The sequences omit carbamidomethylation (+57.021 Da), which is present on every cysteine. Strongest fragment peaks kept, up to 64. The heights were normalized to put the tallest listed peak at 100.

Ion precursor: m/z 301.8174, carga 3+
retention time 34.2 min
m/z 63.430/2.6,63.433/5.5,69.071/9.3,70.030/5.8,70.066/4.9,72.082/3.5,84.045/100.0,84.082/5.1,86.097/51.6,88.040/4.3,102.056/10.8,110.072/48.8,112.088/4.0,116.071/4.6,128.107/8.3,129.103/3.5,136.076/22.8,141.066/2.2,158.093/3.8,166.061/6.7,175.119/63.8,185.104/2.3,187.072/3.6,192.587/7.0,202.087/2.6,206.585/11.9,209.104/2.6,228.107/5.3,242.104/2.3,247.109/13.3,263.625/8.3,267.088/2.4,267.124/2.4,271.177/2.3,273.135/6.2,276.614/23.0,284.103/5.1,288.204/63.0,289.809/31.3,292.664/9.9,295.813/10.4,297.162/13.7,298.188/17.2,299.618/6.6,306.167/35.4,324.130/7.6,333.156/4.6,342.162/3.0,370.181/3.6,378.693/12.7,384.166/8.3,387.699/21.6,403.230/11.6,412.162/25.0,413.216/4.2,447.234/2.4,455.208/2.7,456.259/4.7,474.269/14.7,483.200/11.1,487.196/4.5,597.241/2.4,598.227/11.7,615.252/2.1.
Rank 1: EYHADIR, 0.99
Mods: none | Molecular formula: C39H58N12O13 | Mass error: +6.3 ppm | Intensity explained: 72% | Protein: ATP synthase F(0) complex subunit e, mitochondrial (CELE_R04F11.2, Q21732) | Residues: 48-54
Annotated peaks: 175.12 is y1, 288.20 is y2, 403.23 is y3, 474.27 is y4, 306.17 is y5(2+), 387.70 is y6(2+), 158.09 is y1-NH3, 271.18 is y2-NH3, 456.26 is y4-H2O, 297.16 is y5-H2O(2+), 378.69 is y6-H2O(2+), 412.16 is b3-H2O, 206.59 is b3-H2O(2+), 483.20 is b4-H2O, 242.10 is b4-H2O(2+), 598.23 is b5-H2O, 299.62 is b5-H2O(2+), 102.06 is a1, 295.81 is precursor-H2O(3+), 187.07 is AD internal, 209.10 is HA internal, 324.13 is HAD internal, 487.20 is YHAD internal, 84.05 is immonium E-H2O, 86.10 is immonium L/I, 88.04 is immonium D, 110.07 is immonium H, 112.09 is immonium R-NH3, 136.08 is immonium Y

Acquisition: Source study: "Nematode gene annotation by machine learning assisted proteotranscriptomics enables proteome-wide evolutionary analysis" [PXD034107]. The sample derives from Caenorhabditis elegans. Proteotranscriptomics study combining RNA sequencing with mass spectrometry proteomics and machine learning quality control to improve gene annotations across many nematode species. Protein extracts from each species were separated by SDS-PAGE and each lane was cut into eight gel slices, which were measured separately. Peptides were produced with trypsin as the protease. Precursors were fragmented using HCD; instrument: Q Exactive.